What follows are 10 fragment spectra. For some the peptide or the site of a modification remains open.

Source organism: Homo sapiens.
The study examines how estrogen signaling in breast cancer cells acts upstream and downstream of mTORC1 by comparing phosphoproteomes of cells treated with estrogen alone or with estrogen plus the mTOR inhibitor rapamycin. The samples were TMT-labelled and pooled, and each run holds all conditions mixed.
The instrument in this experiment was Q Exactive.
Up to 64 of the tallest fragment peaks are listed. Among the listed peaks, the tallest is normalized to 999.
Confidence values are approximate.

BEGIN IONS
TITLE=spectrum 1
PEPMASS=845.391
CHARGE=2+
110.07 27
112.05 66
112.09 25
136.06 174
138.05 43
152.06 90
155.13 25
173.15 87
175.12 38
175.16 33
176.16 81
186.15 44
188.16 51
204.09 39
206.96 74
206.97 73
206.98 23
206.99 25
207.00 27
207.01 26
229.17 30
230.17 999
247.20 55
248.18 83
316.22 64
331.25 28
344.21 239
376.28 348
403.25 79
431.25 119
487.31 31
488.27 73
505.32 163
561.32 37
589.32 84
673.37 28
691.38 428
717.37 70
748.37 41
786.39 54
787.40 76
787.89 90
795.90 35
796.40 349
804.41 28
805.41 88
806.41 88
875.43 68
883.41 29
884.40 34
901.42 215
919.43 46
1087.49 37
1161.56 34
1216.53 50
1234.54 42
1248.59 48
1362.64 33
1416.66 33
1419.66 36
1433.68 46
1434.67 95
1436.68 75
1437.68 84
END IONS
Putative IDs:
1. [+229.1629]-NSGTQS[+79.9663]DGEEK[+229.1629] 0.99
Residues the ladder does not order: G8-E9
Peak labels: 376.28 (y1); 505.32 (y2); 691.38 (y4); 806.41 (y5); 344.21 (b1); 431.25 (b2); 488.27 (b3); 589.32 (b4); 717.37 (b5); 487.31 (y2-H2O); 673.37 (y4-H2O); 875.43 (y6-H3PO4); 1161.56 (y9-H3PO4); 1248.59 (y10-H3PO4); 786.39 (b6-H3PO4); 901.42 (b7-H3PO4); 1087.49 (b9-H3PO4); 1216.53 (b10-H3PO4); 316.22 (a1); 403.25 (a2); 561.32 (a4); 796.40 (prec-H3PO4++); 230.17 (cleaved tag)

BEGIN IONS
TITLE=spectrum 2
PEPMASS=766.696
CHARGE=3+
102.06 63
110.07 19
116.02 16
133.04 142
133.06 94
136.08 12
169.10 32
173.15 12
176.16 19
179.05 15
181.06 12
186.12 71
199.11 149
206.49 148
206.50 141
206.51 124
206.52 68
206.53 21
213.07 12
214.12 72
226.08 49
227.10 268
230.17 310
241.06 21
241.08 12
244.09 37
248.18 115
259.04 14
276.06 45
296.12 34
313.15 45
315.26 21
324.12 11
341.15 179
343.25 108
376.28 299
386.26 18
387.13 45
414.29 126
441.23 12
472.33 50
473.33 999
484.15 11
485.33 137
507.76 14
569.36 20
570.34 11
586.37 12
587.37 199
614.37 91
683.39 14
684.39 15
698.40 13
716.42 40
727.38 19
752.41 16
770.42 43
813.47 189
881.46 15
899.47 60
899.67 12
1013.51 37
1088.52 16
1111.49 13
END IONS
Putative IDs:
1. [+229.1629]-IAAES[+79.9663]SENVDC[+57.0215]PENPK[+229.1629] 0.50
2. [+229.1629]-IAAESS[+79.9663]ENVDC[+57.0215]PENPK[+229.1629] 0.50
Peak labels (best match): 376.28 (y1); 473.33 (y2); 587.37 (y3); 716.42 (y4); 813.47 (y5); 1088.52 (y7); 343.25 (b1); 414.29 (b2); 485.33 (b3); 614.37 (b4); 1111.49 (b8); 569.36 (y3-H2O); 570.34 (y3-NH3); 698.40 (y4-H2O); 683.39 (b5-H3PO4); 770.42 (b6-H3PO4); 899.47 (b7-H3PO4); 1013.51 (b8-H3PO4); 315.26 (a1); 586.37 (a4); 186.12 (int NV-CO); 199.11 (int PE-CO); 214.12 (int NV); 226.08 (int EN-H2O); 227.10 (int PE); 244.09 (int EN); 276.06 (int DC[+57.0215]); 341.15 (int PEN); 387.13 (int C[+57.0215]PE); 102.06 (immonium E); 133.04 (immonium C(cam)); 230.17 (cleaved tag)

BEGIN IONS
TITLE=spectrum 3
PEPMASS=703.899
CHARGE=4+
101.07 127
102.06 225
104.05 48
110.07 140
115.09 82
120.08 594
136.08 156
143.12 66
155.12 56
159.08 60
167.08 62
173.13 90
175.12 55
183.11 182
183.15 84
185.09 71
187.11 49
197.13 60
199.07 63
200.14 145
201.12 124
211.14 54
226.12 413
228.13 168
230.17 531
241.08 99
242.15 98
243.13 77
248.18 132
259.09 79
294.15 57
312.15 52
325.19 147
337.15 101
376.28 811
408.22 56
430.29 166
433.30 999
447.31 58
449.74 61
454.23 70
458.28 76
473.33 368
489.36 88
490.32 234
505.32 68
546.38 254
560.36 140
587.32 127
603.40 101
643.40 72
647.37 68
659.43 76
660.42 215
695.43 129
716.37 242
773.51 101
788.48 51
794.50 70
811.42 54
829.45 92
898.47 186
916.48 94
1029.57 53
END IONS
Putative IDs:
1. [+229.1629]-EVEEISLLQPQVEESVLNLGK[+229.1629] isolated at M+1 0.98
Residues the ladder does not order: E1-V2, L8-V16
Peak labels: 376.28 (y1); 433.30 (y2); 546.38 (y3); 660.42 (y4); 773.51 (y5); 458.28 (b2); 587.32 (b3); 716.37 (b4); 829.45 (b5); 916.48 (b6); 1029.57 (b7); 643.40 (y4-NH3); 898.47 (b6-H2O); 430.29 (a2); 325.19 (int PQV); 454.23 (int PQVE); 101.07 (immonium Q); 102.06 (immonium E); 230.17 (cleaved tag)

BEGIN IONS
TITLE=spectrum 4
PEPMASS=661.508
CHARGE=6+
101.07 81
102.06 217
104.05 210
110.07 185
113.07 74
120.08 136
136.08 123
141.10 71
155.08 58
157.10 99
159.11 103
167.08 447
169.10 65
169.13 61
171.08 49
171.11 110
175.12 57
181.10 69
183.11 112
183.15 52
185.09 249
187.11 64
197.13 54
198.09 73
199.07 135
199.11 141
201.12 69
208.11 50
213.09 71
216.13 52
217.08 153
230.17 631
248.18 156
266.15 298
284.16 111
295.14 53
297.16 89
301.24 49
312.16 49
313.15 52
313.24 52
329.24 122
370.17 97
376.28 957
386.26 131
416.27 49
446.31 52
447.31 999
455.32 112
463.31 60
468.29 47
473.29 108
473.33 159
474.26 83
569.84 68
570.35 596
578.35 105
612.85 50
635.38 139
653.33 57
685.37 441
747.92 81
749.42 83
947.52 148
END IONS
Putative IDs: no reliable match

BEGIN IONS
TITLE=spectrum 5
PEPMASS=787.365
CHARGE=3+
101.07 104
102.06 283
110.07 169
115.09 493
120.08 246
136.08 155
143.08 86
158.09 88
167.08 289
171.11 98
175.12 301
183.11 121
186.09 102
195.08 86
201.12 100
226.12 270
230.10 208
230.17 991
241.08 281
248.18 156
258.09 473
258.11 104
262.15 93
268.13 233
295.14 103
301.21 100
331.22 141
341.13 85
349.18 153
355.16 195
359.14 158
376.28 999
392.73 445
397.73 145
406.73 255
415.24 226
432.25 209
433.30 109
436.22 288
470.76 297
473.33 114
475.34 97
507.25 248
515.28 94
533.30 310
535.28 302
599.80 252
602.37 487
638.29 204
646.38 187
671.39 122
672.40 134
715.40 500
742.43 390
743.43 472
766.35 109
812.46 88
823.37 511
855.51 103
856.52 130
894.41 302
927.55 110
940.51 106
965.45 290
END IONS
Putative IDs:
1. [+229.1629]-AMTLS[+79.9663]PQEEVAAGQMASSSR 0.99
Residues the ladder does not order: S5-V10
Peak labels: 175.12 (y1); 262.15 (y2); 349.18 (y3); 436.22 (y4); 507.25 (y5); 638.29 (y6); 766.35 (y7); 823.37 (y8); 894.41 (y9); 965.45 (y10); 301.21 (b1); 432.25 (b2); 533.30 (b3); 646.38 (b4); 158.09 (y1-NH3); 515.28 (b3-H2O); 715.40 (b5-H3PO4); 812.46 (b6-H3PO4); 940.51 (b7-H3PO4); 355.16 (int PQE); 101.07 (immonium Q); 102.06 (immonium E); 230.17 (cleaved tag)

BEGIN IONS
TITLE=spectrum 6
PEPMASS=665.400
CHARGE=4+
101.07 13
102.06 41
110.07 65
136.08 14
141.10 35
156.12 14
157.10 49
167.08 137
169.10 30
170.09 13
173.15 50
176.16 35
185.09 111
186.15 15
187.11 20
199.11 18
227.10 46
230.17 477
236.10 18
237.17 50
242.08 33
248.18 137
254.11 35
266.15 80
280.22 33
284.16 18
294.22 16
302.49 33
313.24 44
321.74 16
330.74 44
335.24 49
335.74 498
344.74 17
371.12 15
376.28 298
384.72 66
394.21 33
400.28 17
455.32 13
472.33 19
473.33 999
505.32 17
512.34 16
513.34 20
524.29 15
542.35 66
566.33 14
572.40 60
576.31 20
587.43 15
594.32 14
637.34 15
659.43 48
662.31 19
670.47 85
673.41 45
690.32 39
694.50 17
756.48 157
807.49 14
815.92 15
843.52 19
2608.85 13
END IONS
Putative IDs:
1. [+229.1629]-K[+229.1629]T[+79.9663]PSK[+229.1629]PPAQLSPSVPK[+229.1629] 0.98
Residues the ladder does not order: P3-L10
Peak labels: 376.28 (y1); 473.33 (y2); 237.17 (y2++); 572.40 (y3); 659.43 (y4); 756.48 (y5); 843.52 (y6); 587.43 (b1); 294.22 (b1++); 384.72 (b2++); 455.32 (y2-H2O); 670.47 (b2-H3PO4); 335.74 (b2-H3PO4++); 141.10 (int PA-CO); 157.10 (int PS-CO); 167.08 (int PS-H2O); 169.10 (int PA); 185.09 (int PS); 187.11 (int SV); 266.15 (int PPA); 284.16 (int PSV); 394.21 (int PPAQ); 542.35 (int PSK[+229.1629]); 594.32 (int PPAQLS); 807.49 (int PSK[+229.1629]PPA); 101.07 (immonium Q); 230.17 (cleaved tag)

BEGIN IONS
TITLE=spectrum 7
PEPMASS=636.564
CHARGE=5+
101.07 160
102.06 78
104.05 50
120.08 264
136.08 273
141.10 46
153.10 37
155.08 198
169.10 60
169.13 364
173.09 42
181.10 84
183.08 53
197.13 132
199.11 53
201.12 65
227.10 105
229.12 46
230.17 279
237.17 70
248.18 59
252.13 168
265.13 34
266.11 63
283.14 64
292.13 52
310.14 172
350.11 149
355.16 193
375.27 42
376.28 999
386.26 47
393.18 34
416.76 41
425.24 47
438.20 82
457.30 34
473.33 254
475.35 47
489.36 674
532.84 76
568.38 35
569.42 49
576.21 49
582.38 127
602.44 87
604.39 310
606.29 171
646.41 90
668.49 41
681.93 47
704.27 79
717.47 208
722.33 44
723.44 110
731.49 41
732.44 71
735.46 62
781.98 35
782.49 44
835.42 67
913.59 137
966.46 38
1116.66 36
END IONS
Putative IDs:
1. [+229.1629]-GVAGALRPLVQATVPAT[+79.9663]PEQPVLDLK[+229.1629] 0.95
2. [+229.1629]-GVAGALRPLVQAT[+79.9663]VPATPEQPVLDLK[+229.1629] 0.05
Residues the ladder does not order: G1-V2, G4-L9, T13-V14, P15-Q20, P21-V22
Peak labels (best match): 376.28 (y1); 489.36 (y2); 604.39 (y3); 717.47 (y4); 913.59 (y6); 386.26 (b2); 457.30 (b3); 532.84 (b9++); 582.38 (b10++); 646.41 (b11++); 681.93 (b12++); 781.98 (b14++); 723.44 (b13-H2O++); 350.11 (int PAT[+79.9663]); 355.16 (int PEQ); 425.24 (int PVLD); 576.21 (int PAT[+79.9663]PE); 704.27 (int PAT[+79.9663]PEQ); 101.07 (immonium Q); 102.06 (immonium E); 230.17 (cleaved tag); 782.49 (b14++ 13C)

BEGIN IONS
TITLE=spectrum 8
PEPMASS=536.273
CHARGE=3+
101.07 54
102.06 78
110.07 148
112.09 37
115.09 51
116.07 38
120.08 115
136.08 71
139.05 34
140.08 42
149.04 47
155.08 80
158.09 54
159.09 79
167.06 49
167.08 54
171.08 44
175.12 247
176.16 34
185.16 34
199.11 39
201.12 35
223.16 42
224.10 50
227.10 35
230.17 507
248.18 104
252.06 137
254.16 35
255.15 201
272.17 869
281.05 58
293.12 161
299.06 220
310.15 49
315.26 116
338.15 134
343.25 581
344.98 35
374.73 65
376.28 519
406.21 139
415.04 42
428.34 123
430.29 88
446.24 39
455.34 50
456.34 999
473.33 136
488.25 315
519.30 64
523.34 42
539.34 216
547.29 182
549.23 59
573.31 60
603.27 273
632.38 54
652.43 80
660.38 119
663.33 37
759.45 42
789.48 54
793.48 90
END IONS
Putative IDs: none found

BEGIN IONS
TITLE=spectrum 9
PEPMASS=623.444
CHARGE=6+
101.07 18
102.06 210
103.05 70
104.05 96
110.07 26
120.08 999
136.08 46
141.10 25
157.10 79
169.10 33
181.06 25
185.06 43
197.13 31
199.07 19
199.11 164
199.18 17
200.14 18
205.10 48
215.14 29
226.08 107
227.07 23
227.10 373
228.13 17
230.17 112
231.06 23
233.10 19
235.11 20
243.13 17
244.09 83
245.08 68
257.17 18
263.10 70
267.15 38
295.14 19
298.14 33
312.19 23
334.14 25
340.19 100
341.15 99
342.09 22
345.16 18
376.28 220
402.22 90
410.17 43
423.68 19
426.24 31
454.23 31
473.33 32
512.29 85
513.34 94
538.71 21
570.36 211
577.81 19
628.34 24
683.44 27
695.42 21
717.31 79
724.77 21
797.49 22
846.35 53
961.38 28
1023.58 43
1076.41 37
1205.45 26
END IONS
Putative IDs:
1. [+229.1629]-GDMS[+79.9663]DEDDENEFFDAPEIITMPENLGHK[+229.1629] isolated at M+2 0.95
Residues the ladder does not order: G1-D2, M3-I19, P22-E23
Peak labels: 376.28 (y1); 513.34 (y2); 257.17 (y2++); 570.36 (y3); 683.44 (y4); 797.49 (y5); 1023.58 (y7); 512.29 (y7++); 577.81 (y8++); 628.34 (y9++); 402.22 (b2); 717.31 (b5-H3PO4); 846.35 (b6-H3PO4); 961.38 (b7-H3PO4); 1076.41 (b8-H3PO4); 1205.45 (b9-H3PO4); 141.10 (int AP-CO); 169.10 (int AP); 197.13 (int IT-H2O); 199.11 (int PE-CO); 200.14 (int NL-CO); 205.10 (int TM-CO); 215.14 (int IT); 226.08 (int EN-H2O); 227.07 (int DE-H2O); 227.10 (int PE); 228.13 (int NL); 231.06 (int DD); 233.10 (int TM); 235.11 (int FD-CO); 243.13 (int EI); 244.09 (int EN); 245.08 (int DE); 263.10 (int FD); 267.15 (int FF-CO); 295.14 (int FF); 298.14 (int APE); 334.14 (int FDA); 340.19 (int PEI); 341.15 (int PEN); 410.17 (int FFD); 454.23 (int PENL); 102.06 (immonium E); 104.05 (immonium M); 110.07 (immonium H); 120.08 (immonium F); 230.17 (cleaved tag)

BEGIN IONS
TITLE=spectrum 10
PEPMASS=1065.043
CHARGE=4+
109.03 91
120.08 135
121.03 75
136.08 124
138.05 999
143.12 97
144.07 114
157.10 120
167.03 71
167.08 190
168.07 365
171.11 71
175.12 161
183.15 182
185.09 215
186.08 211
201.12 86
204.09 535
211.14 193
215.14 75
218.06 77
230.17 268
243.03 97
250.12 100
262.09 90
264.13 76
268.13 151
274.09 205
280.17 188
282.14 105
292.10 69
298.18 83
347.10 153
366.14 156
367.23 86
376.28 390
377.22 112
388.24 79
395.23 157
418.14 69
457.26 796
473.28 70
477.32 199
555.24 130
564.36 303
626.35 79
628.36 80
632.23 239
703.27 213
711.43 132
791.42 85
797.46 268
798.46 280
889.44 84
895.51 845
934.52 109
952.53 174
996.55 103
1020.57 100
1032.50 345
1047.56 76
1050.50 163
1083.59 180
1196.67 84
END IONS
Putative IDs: none found